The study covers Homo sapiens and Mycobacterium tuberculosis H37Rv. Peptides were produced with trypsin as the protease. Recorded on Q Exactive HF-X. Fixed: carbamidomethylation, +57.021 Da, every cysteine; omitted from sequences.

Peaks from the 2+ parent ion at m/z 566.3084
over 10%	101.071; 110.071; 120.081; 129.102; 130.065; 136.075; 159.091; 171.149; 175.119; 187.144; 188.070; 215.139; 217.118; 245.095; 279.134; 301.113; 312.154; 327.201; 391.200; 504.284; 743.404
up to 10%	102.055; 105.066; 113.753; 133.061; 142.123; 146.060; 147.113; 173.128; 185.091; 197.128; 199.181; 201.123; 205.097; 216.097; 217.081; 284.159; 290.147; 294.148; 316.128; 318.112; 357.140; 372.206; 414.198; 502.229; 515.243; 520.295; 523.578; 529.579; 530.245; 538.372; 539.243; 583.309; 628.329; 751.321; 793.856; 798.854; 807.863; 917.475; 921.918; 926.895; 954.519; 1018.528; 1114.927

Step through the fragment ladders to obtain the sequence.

With m/z 566.3084 and charge 2+, the precursor has a neutral mass of 1130.602 Da.

y ladder as read from the C-terminus, with water plus a proton (19.018) as the base:
y1 147.113: +128.095 = K
y2 294.148: +147.035 = M(+15.99)
y3 391.200: +97.052 = P
y4 504.284: +113.084 = L/I
y? 917.475: +413.191 = an open gap
y? 1018.528: +101.053 = T
Gap from the last y ion to MH+: 113.08 = L/I

b-ion ladder, read starting at the N-terminus, from a single proton (1.007):
b2 215.139: +214.132 = a gap that fits L/I + T (order open)
b? 515.243: +300.104 = a gap that fits H + Y, or N + W (order open)
b? 628.329: +113.086 = L/I

From these steps alone: LT{300.104}LLPM[+15.9949]K. I and L are not distinguished.

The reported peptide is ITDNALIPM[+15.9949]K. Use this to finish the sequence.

- DNA: calculated 300.107, observed 300.104
Total: 1130.601 Da calculated, 1130.602 Da from the precursor.

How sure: firm, 99%
Fragment assignments: 129.102: y1-H2O; 147.113: y1; 187.144: a2; 197.128: b2-H2O; 215.139: b2; 294.148: y2; 301.113: DNA internal; 312.154: b3-H2O; 327.201: y3-CH4SO; 391.200: y3; 414.198: DNAL internal; 504.284: y4; 515.243: b5; 628.329: b6; 917.475: y8; 954.519: y9-CH4SO; 1018.528: y9